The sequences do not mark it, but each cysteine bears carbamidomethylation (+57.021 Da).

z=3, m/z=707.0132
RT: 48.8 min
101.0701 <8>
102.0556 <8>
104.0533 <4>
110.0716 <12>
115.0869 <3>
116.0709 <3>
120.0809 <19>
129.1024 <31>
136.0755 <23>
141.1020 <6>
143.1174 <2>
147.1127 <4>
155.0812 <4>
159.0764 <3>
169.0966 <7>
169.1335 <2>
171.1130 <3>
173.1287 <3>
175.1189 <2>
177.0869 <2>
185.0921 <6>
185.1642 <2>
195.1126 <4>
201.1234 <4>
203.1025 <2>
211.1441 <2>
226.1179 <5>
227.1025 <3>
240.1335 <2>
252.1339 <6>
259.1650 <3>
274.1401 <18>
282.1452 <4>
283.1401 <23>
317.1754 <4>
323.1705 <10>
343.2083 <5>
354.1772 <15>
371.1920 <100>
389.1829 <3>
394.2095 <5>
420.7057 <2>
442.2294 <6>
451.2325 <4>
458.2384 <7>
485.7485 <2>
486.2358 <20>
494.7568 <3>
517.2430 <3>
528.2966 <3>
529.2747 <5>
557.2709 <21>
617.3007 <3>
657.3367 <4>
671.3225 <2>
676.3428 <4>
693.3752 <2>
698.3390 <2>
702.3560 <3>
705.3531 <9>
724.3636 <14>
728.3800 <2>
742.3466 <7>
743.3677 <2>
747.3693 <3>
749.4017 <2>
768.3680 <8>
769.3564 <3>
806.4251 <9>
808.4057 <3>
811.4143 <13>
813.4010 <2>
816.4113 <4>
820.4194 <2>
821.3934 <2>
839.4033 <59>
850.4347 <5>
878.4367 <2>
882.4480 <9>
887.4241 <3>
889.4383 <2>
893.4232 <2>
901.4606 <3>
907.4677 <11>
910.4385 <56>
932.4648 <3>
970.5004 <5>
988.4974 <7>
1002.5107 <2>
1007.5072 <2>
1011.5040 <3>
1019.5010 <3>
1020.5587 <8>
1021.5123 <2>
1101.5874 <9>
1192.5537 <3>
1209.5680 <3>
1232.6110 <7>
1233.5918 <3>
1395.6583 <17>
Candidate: APPGAYPGQAPPGAYPGQAPPSA
Assignment confidence: confident
Mass error: +0.3 ppm
Matched intensity: 63%
Backbone bonds with an ion: 12 of 22
Source protein: Galectin-3 (Lgals3, P16110)
Position in protein: 48-70
Organism: Mus musculus
Residues the ladder does not order: A1-P2, P3-G4, P7-Q9, P11-A14, P16-Q18, S22-A23
Explained peaks: 101.0701 = imm. Q; 136.0755 = imm. Y; 141.1020 = a2+; 155.0812 = internal PG; 159.0764 = y2-H2O+; 169.0966 = b2+; 177.0869 = y2+; 185.0921 = internal PS; 195.1126 = internal PP; 226.1179 = internal PGA; 252.1339 = internal PPG; 274.1401 = y3+; 282.1452 = internal PPS; 283.1401 = internal PGQ; 323.1705 = b4+; 354.1772 = internal PGQA; 371.1920 = y4+; 389.1829 = internal PGAY; 394.2095 = b5+; 442.2294 = y5+; 451.2325 = internal PGQAP; 486.2358 = internal PPGAY; 529.2747 = a6+; 557.2709 = b6+; 724.3636 = y8+; 811.4143 = a9+; 821.3934 = b9-H2O+; 839.4033 = b9+; 882.4480 = a10+; 887.4241 = y9+; 893.4232 = b10-NH3+; 910.4385 = b10+; 1192.5537 = y13-NH3+; 1232.6110 = b14+; 1395.6583 = b15+

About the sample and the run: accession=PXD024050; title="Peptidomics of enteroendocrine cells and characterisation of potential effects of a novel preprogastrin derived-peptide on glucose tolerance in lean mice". Sample: Mus musculus. Protease treatment was omitted before the peptides were measured. Which instrument? Q Exactive.